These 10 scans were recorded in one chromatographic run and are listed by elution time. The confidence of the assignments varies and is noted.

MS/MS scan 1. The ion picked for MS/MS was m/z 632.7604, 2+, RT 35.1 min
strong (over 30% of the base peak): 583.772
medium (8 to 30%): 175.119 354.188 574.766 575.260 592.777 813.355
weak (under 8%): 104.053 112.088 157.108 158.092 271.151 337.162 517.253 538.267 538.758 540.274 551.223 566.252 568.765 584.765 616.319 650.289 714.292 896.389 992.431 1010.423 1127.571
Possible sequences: {"RNT[+79.9663]YVC[+57.0215]SER": "confident"}
Modified residues: phosphorylation on T3 and carbamidomethylation on C6 | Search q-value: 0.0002 | Source protein: MAP/microtubule affinity-regulating kinase 3 (MARK3, P27448) | Organism: Homo sapiens | Observed mass: 1263.506 Da
Assignments: 112.09 is imm. R-NH3; 157.11 is y1-H2O; 158.09 is y1-NH3; 175.12 is y1; 271.15 is b2; 354.19 is b3-H3PO4; 517.25 is b4-H3PO4; 551.22 is y4; 583.77 is precursor-H3PO4++; 616.32 is b5-H3PO4; 650.29 is y5; 714.29 is b5; 813.36 is y6; 896.39 is y7-H3PO4; 992.43 is b8-H3PO4

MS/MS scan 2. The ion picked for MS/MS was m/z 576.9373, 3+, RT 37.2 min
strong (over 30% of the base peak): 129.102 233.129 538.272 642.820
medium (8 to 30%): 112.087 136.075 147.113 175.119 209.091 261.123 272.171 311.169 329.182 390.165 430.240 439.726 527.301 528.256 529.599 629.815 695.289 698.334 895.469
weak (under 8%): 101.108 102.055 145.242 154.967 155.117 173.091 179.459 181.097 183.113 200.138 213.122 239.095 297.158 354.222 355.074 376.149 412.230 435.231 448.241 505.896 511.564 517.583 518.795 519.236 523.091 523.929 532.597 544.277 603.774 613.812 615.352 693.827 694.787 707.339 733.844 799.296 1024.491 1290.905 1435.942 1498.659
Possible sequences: {"KAEPYET[+79.9663]SQGKGTPR": "unlikely", "KAEPYETS[+79.9663]QGKGTPR": "unlikely", "KAEPY[+79.9663]ETSQGKGTPR": "unlikely"}
The site of the modification is ambiguous.
Source protein: Serine/threonine-protein kinase tousled-like 2 (TLK2, Q86UE8) | Organism: Homo sapiens | Observed mass: 1727.790 Da
Assignments (best match): 101.11 is a1; 102.06 is imm. E; 112.09 is imm. R-NH3; 136.08 is imm. Y; 175.12 is y1; 183.11 is b2-NH3; 200.14 is b2; 272.17 is y2; 311.17 is b3-H2O; 329.18 is b3; 390.17 is int EPY; 412.23 is y4-H2O; 430.24 is y4; 544.28 is precursor-H3PO4+++; 615.35 is y6

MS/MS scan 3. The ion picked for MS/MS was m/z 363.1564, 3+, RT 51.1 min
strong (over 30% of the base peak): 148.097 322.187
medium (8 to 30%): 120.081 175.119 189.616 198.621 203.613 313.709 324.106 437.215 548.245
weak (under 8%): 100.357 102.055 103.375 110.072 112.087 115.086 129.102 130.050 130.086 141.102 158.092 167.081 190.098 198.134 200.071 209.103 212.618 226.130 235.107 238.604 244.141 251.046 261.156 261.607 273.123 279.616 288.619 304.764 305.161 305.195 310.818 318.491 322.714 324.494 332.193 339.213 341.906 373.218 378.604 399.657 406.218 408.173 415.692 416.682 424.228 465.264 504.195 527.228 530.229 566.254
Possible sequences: {"RS[+79.9663]PTEDFR": "probable"}
Modified residues: phosphorylation on S2 | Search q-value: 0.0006 | Source protein: RNA-binding protein 12B (RBM12B, Q8IXT5) | Organism: Homo sapiens | Observed mass: 1086.447 Da
Assignments: 102.06 is imm. E; 112.09 is imm. R-NH3; 120.08 is imm. F; 158.09 is y1-NH3; 175.12 is y1; 212.62 is b4-H3PO4++; 226.13 is b2-H3PO4; 261.61 is b4++; 305.16 is y2-NH3; 322.19 is y2; 324.11 is b2; 424.23 is b4-H3PO4; 437.22 is y3; 504.20 is b4-H2O; 548.25 is y4-H2O; 566.25 is y4

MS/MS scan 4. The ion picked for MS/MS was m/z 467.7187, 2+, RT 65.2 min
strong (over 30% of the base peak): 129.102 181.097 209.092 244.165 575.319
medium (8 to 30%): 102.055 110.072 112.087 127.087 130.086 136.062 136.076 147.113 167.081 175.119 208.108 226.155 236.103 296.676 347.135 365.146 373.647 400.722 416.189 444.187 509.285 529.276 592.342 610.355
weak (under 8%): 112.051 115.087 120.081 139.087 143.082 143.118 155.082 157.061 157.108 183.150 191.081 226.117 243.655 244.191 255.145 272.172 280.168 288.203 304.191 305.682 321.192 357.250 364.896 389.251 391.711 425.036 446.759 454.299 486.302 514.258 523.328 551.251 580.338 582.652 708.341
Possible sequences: {"EPSS[+79.9663]PLPK": "likely", "EPS[+79.9663]SPLPK": "unlikely"}
The site of the modification is ambiguous.
Source protein: Junctional sarcoplasmic reticulum protein 1 (JSRP1, Q96MG2) | Organism: Homo sapiens | Observed mass: 933.423 Da
Assignments (best match): 102.06 is a1; 129.10 is y1-H2O; 130.09 is y1-NH3; 147.11 is y1; 209.09 is b2-H2O; 226.16 is y2-H2O; 244.17 is y2; 305.68 is y6-H3PO4++; 357.25 is y3; 454.30 is y4; 523.33 is y5-H3PO4; 610.36 is y6-H3PO4

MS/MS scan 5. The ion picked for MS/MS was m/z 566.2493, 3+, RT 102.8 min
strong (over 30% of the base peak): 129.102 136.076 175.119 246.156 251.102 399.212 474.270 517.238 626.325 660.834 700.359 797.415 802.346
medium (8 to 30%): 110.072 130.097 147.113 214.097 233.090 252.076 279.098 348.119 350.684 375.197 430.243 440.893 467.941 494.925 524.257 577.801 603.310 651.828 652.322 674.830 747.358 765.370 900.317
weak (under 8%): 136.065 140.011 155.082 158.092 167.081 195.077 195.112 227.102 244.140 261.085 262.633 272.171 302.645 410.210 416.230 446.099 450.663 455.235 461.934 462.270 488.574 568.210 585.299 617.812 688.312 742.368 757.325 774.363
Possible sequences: {"DYS[+79.9663]PSRNPPEVEAR": "confident"}
Modified residues: phosphorylation on S3 | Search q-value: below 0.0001 | Source protein: Fibrosin-1-like protein (FBRSL1, Q9HCM7) | Organism: Homo sapiens | Observed mass: 1695.726 Da
Assignments: 136.08 is imm. Y; 158.09 is y1-NH3; 175.12 is y1; 195.11 is int PP; 227.10 is int PE; 244.14 is int SR; 246.16 is y2; 251.10 is a2; 261.09 is b2-H2O; 279.10 is b2; 348.12 is b3-H3PO4; 350.68 is y6++; 375.20 is y3; 399.21 is y7++; 446.10 is b3; 450.66 is b7++; 455.24 is int PSRN; 474.27 is y4; 577.80 is y10++; 585.30 is y5-H2O; 603.31 is y5; 617.81 is y11-NH3++; 626.33 is y11++; 660.83 is y12-H3PO4++; 688.31 is b6-H3PO4; 700.36 is y6; 742.37 is y13-H3PO4++; 797.42 is y7; 802.35 is b7-H3PO4; 900.32 is b7

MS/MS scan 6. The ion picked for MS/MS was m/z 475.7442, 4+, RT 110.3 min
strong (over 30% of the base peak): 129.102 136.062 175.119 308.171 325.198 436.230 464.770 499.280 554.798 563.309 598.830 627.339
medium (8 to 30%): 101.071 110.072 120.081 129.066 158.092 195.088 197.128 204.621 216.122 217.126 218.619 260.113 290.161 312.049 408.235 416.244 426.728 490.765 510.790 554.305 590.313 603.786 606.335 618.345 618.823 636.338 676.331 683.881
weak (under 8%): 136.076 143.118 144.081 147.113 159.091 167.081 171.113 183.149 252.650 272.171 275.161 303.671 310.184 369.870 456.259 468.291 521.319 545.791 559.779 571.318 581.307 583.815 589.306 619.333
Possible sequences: {"HGLQLGAQS[+79.9663]PGRGTTLAR": "confident"}
Modified residues: phosphorylation on S9 | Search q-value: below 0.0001 | Source protein: Zinc finger protein 687 (ZNF687, Q8N1G0) | Organism: Homo sapiens | Observed mass: 1898.948 Da
Assignments: 101.07 is imm. Q; 110.07 is imm. H; 129.07 is int GA; 143.12 is int GL-CO; 158.09 is y1-NH3; 171.11 is int GL; 175.12 is y1; 195.09 is b2; 218.62 is b4++; 275.16 is b5++; 290.16 is b3-H2O; 303.67 is b6++; 308.17 is b3; 310.18 is y9+++; 408.24 is a4; 416.24 is y8++; 436.23 is b4; 456.26 is y9-NH3++; 464.77 is y9++; 499.28 is y10-H3PO4++; 563.31 is y11-H3PO4++; 589.31 is b6-NH3; 598.83 is y12-H3PO4++; 603.79 is y11-NH3++; 606.34 is b6; 627.34 is y13-H3PO4++; 676.33 is y13++; 683.88 is y14-H3PO4++

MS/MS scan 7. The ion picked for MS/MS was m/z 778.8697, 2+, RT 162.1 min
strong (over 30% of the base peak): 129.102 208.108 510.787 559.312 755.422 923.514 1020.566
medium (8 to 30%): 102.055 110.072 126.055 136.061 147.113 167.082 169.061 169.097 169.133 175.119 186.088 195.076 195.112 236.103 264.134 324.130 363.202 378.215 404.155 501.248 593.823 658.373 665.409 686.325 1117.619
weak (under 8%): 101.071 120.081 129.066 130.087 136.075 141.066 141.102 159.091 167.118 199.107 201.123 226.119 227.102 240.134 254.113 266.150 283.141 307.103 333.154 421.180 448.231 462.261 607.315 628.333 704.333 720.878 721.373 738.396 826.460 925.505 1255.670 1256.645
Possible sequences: {"GQSS[+79.9663]PPPAPPIC[+57.0215]LR": "probable"}
Modified residues: phosphorylation on S4 and carbamidomethylation on C12 | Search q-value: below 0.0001 | Source protein: WD repeat-containing protein 62 (WDR62, O43379) | Organism: Homo sapiens | Observed mass: 1555.725 Da
Assignments: 101.07 is imm. Q; 141.10 is int PA-CO; 167.12 is int PP-CO; 169.06 is b2-NH3; 169.10 is int PA; 175.12 is y1; 186.09 is b2; 195.11 is int PP; 266.15 is int PPA; 363.20 is int PPPA; 448.23 is y3; 462.26 is y8++; 510.79 is y9++; 559.31 is y10++; 593.82 is y11-H3PO4++; 658.37 is y5; 686.33 is y12++; 704.33 is b8-H3PO4; 738.40 is y6-NH3; 755.42 is y6; 826.46 is y7; 923.51 is y8; 1020.57 is y9; 1117.62 is y10

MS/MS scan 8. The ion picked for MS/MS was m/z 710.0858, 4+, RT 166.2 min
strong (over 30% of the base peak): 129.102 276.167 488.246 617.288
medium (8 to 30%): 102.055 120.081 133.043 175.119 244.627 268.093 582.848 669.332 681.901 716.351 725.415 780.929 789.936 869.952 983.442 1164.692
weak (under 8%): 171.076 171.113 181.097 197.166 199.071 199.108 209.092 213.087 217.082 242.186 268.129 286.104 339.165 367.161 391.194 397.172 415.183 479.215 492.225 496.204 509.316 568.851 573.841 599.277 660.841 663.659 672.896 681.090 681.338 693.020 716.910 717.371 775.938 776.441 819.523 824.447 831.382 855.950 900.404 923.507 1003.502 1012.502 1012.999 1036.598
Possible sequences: {"KLGPGRPLPTFPTSEC[+57.0215]TS[+79.9663]DVEPDTR": "probable", "KLGPGRPLPTFPTSEC[+57.0215]T[+79.9663]SDVEPDTR": "unlikely"}
The site of the modification is ambiguous.
Modified residues: carbamidomethylation on C16 and phosphorylation on S18 | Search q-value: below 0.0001 | Source protein: ATP-dependent RNA helicase DDX54 (DDX54, Q8TDD1) | Organism: Homo sapiens | Observed mass: 2836.314 Da
Assignments (best match): 102.06 is imm. E; 120.08 is imm. F; 133.04 is imm. C(cam); 171.11 is int LG; 175.12 is y1; 181.10 is int PT-H2O; 199.07 is int SE-H2O; 199.11 is int PT; 213.09 is int PD; 217.08 is int SE; 242.19 is b2; 244.63 is y4++; 276.17 is y2; 391.19 is y3; 415.18 is int PTSE; 488.25 is y4; 509.32 is b10++; 573.84 is b11-H2O++; 582.85 is b11++; 599.28 is y5-H2O; 617.29 is y5; 672.90 is b13-H2O++; 681.90 is b13++; 716.35 is y6; 725.42 is b14++; 780.93 is b15-H2O++; 789.94 is b15++; 819.52 is b8; 831.38 is y7; 869.95 is b16++; 900.40 is y8-H3PO4; 1012.50 is b19-H3PO4++; 1013.00 is b19-H3PO4++ M+1; 1164.69 is b11

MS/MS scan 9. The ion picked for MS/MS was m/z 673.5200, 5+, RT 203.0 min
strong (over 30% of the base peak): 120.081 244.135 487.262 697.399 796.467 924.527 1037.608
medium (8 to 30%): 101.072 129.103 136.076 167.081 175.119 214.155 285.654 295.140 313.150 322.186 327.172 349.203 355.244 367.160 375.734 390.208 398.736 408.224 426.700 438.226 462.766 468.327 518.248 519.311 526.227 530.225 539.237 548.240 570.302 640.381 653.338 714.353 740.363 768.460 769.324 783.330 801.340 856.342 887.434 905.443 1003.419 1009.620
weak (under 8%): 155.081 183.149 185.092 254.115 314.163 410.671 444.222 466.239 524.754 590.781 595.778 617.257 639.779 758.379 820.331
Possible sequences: {"RVVLGDGVQLPPGDYSTT[+79.9663]PGGTLFSTT[+79.9663]PGGTR": "unlikely", "RVVLGDGVQLPPGDYS[+79.9663]TTPGGTLFSTT[+79.9663]PGGTR": "unlikely", "RVVLGDGVQLPPGDYSTTPGGT[+79.9663]LFSTT[+79.9663]PGGTR": "unlikely", "RVVLGDGVQLPPGDY[+79.9663]STTPGGTLFSTT[+79.9663]PGGTR": "unlikely"}
The site of the modification is ambiguous.
Observed mass: 3362.564 Da
Assignments (best match): 101.07 is imm. Q; 120.08 is b2-NH3++; 136.08 is imm. Y; 155.08 is int PG; 175.12 is y1; 244.14 is y5++; 285.65 is y6-H3PO4++; 313.15 is int PGGT; 349.20 is b7++; 355.24 is b3; 367.16 is int PPGD; 390.21 is y4; 398.74 is b8++; 462.77 is b9++; 468.33 is b4; 487.26 is y5; 519.31 is b10++; 530.23 is int PPGDY; 570.30 is y6-H3PO4; 617.26 is int PPGDYS; 640.38 is b6; 697.40 is b7; 758.38 is y8-H3PO4; 769.32 is y7; 796.47 is b8; 905.44 is y9-H3PO4; 924.53 is b9; 1003.42 is y9; 1009.62 is a10; 1037.61 is b10

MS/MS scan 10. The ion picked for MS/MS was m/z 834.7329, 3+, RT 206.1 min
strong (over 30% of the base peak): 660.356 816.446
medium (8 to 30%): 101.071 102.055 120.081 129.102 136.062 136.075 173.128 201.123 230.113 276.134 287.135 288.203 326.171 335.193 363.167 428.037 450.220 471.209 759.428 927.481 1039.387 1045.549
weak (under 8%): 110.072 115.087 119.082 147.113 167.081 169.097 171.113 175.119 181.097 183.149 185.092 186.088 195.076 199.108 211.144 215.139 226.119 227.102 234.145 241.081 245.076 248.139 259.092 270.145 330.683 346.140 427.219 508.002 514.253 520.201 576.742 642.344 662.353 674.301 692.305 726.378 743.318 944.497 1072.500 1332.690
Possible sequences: {"QFSPTMS[+79.9663]PTLSSITQGVPLDTSK": "probable", "QFSPTMSPT[+79.9663]LSSITQGVPLDTSK": "unlikely"}
The site of the modification is ambiguous.
Modified residues: phosphorylation on S7 | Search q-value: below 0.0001 | Source protein: CREB-regulated transcription coactivator 2 (CRTC2, Q53ET0) | Organism: Homo sapiens | Observed mass: 2501.177 Da
Assignments (best match): 101.07 is a1; 120.08 is imm. F; 129.10 is y1-H2O; 147.11 is y1; 167.08 is int SP-H2O; 171.11 is int PT-CO; 173.13 is int LS-CO; 181.10 is int PT-H2O; 183.15 is int PL-CO; 185.09 is int SP; 186.09 is int QG; 199.11 is int PT; 201.12 is int LS; 211.14 is int PL; 215.14 is int TL; 230.11 is int TQ; 234.15 is y2; 248.14 is a2; 276.13 is b2; 287.14 is int TQG; 326.17 is int PLD; 330.68 is y6++; 335.19 is y3; 346.14 is b3-NH3; 363.17 is b3; 427.22 is int PLDT; 450.22 is y4; 514.25 is int PLDTS; 642.34 is y6-H2O; 660.36 is y6; 674.30 is b6-H2O; 692.31 is b6; 759.43 is y7; 816.45 is y8; 927.48 is y9-NH3; 944.50 is y9; 1039.39 is b9-H2O; 1045.55 is y10; 1072.50 is b10-H3PO4; 1332.69 is y13

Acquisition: Origin (species): Homo sapiens. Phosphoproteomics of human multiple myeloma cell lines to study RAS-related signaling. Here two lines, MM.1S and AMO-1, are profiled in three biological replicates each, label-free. Sample conditions: health: multiple myeloma; strain: AMO-1; extract: phosphopeptide enrichment (Fe3+-IMAC). Peptides were generated by digestion with trypsin. Setup: Q Exactive Plus, HCD.